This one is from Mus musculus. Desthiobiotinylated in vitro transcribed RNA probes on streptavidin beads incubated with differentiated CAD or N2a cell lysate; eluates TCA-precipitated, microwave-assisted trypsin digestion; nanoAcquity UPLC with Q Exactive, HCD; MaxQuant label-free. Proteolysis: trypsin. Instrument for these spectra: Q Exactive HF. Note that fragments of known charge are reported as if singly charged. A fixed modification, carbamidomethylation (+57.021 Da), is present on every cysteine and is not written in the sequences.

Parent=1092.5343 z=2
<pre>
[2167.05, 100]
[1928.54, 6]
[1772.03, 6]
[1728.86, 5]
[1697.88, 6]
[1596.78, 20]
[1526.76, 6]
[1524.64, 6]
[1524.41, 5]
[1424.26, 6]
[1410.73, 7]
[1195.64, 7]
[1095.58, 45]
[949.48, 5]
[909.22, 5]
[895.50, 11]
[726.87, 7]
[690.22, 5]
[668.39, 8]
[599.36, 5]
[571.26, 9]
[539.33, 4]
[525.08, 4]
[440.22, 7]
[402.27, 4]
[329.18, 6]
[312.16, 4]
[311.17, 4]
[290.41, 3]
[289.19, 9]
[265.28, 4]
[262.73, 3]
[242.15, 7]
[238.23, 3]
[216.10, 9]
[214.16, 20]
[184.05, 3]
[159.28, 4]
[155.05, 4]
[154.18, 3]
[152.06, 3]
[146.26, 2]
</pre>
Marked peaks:
ion	m/z
y3	289.19
y4	402.27
y5	539.33
y8	895.50
y10	1095.58
y13	1410.73
y15	1596.78
b2	242.15
b3	329.18
b3-H2O	311.17
b3-NH3	312.16
b4-NH3	440.22
b5-NH3	571.26
a2	214.16
internal SQ	216.10
Interpretation: QISQMADDTVAELDQHLAAK
Match confidence: strong
Monoisotopic mass: 2183.0528 Da
Error: +0.5 ppm
Source protein: Ribosome-recycling factor, mitochondrial (Mrrf, Q9D6S7)
Measured neutral mass: 2183.054 Da
Residues the ladder does not order: Q1-I2, Q4-M5, A6-D7, D8-V10, A11-E12, L13-Q15, A18-K20